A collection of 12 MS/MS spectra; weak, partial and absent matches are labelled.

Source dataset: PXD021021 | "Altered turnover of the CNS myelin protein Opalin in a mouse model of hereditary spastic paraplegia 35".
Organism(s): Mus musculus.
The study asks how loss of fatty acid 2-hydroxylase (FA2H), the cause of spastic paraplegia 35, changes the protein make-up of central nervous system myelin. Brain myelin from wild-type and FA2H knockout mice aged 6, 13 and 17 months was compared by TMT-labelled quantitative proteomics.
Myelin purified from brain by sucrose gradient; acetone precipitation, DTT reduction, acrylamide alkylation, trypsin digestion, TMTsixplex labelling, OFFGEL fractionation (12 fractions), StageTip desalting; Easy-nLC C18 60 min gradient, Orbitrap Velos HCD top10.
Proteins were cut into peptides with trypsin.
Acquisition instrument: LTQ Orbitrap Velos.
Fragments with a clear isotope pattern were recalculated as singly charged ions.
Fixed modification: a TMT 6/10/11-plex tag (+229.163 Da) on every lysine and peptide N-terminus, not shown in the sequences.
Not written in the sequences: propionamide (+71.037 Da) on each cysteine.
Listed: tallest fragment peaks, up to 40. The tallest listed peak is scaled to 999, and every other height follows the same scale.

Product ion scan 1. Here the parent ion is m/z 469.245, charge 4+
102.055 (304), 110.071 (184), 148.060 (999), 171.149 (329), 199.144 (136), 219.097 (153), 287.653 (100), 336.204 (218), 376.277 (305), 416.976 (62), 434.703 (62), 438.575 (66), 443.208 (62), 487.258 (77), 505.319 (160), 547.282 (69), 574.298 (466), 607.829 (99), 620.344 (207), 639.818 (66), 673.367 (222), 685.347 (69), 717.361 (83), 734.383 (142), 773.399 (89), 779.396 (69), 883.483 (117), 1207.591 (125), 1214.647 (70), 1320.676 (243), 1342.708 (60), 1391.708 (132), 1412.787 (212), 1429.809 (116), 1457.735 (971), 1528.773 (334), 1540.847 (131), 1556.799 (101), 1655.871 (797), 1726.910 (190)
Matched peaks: none made
Proposed peptide: unknown

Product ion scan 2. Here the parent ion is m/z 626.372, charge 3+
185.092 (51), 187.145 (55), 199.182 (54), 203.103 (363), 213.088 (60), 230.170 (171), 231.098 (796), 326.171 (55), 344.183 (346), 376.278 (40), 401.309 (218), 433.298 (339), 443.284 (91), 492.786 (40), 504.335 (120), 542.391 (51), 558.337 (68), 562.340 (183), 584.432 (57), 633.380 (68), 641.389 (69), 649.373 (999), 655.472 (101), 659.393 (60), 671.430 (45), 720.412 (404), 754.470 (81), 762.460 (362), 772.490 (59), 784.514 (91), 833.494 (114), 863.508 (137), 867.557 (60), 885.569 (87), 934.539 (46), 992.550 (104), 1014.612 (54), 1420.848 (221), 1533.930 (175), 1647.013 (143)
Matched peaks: none made
Proposed peptide: none found

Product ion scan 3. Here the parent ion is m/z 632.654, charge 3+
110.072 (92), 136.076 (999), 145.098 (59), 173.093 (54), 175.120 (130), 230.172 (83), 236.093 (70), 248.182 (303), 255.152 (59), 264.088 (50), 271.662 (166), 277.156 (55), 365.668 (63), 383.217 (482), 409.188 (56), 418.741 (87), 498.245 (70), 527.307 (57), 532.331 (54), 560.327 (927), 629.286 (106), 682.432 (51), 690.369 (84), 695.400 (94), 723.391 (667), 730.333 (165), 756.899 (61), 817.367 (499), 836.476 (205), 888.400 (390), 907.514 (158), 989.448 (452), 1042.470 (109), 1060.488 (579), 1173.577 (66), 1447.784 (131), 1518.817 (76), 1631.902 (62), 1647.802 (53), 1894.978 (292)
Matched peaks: none made
Proposed peptide: no reliable match

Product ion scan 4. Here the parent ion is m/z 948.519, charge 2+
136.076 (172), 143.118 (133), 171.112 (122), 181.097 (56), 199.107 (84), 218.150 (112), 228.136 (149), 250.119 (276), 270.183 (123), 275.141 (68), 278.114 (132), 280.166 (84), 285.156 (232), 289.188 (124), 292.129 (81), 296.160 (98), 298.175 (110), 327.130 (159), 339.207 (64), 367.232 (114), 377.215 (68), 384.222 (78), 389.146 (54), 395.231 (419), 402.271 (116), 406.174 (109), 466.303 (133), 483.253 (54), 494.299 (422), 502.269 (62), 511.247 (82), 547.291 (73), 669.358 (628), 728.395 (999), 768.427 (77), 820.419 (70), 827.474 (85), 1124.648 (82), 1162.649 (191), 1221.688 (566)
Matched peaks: none made
Proposed peptide: unidentified

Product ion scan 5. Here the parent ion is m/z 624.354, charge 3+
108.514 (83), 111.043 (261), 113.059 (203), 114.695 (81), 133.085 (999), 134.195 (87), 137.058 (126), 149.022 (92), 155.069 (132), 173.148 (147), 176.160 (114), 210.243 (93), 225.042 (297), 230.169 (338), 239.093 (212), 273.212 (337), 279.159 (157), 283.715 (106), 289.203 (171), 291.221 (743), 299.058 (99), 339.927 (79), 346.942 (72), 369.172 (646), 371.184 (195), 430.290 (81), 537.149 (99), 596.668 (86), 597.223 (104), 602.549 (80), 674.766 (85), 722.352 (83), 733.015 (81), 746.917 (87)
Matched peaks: none made
Proposed peptide: no reliable match

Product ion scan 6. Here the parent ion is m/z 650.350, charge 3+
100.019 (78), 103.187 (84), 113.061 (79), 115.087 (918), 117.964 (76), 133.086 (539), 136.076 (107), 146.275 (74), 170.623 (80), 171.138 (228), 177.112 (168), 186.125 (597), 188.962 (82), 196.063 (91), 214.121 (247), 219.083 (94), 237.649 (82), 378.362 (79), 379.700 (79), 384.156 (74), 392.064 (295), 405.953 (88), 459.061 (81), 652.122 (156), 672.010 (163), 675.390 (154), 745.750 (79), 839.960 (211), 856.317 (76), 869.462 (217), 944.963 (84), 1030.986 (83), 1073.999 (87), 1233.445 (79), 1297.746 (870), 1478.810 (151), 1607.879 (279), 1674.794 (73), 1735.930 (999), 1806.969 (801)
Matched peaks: none made
Proposed peptide: no peptide assigned

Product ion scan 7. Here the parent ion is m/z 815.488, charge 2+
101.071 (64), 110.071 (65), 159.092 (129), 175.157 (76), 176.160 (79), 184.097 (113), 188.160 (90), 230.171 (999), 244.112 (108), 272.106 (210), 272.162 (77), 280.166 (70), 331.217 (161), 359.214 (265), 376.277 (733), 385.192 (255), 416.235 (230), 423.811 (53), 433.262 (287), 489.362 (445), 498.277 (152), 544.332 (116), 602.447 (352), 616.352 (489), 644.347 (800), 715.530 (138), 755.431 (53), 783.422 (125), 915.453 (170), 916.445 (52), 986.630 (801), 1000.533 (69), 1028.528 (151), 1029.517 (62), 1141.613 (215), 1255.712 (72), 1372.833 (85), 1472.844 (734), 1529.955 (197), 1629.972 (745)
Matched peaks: none made
Proposed peptide: unassigned

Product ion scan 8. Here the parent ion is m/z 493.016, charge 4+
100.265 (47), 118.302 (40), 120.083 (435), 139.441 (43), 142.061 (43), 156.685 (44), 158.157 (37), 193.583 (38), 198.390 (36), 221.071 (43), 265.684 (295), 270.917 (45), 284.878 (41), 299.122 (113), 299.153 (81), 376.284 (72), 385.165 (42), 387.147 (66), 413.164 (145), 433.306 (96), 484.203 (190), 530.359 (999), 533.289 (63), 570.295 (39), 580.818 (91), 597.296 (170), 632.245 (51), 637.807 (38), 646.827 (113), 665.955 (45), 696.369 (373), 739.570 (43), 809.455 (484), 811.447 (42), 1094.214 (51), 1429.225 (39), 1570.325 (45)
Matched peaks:
ion	m/z
y3^2	265.684
y2	433.306
y3	530.359
Proposed peptide: ESRLSCTSSSTPGK
Match probability: 0.30

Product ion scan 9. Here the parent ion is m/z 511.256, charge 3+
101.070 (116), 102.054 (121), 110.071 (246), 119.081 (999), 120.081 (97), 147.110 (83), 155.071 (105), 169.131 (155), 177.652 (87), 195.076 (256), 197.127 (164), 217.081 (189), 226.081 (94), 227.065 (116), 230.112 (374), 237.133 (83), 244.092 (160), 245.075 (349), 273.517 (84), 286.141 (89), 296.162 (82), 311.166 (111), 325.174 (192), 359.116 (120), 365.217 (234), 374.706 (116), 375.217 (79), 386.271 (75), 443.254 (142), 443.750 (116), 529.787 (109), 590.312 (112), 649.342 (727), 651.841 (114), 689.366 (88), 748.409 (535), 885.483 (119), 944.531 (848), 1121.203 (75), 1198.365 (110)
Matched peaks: none made
Proposed peptide: no reliable match

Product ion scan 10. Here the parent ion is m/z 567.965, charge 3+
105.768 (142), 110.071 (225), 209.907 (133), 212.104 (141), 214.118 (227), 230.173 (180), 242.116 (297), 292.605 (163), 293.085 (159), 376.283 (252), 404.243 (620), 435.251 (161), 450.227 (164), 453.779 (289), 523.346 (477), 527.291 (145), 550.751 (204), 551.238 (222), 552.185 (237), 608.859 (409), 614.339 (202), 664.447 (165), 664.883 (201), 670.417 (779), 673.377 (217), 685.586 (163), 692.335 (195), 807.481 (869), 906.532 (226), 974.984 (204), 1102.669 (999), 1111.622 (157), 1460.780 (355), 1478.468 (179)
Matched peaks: none made
Proposed peptide: none found

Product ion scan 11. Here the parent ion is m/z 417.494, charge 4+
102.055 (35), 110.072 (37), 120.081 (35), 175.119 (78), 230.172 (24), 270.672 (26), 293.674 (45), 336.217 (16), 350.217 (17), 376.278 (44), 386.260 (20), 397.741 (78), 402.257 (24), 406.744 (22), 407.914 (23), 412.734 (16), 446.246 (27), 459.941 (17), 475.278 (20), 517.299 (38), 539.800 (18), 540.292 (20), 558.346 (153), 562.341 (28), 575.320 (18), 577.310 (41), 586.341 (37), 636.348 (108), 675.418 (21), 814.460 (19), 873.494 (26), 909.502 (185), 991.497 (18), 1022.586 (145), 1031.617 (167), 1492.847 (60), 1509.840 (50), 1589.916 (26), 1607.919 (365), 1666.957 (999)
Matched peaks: none made
Proposed peptide: not identified

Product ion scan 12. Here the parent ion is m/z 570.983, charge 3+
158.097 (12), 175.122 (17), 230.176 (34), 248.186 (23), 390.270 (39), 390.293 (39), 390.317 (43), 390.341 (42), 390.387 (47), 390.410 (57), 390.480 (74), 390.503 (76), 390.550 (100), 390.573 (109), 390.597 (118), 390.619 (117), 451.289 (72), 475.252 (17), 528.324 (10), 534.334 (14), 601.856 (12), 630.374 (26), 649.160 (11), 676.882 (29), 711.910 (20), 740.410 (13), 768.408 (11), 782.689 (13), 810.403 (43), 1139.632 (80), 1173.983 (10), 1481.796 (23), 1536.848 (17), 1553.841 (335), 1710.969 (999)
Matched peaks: none made
Proposed peptide: unidentified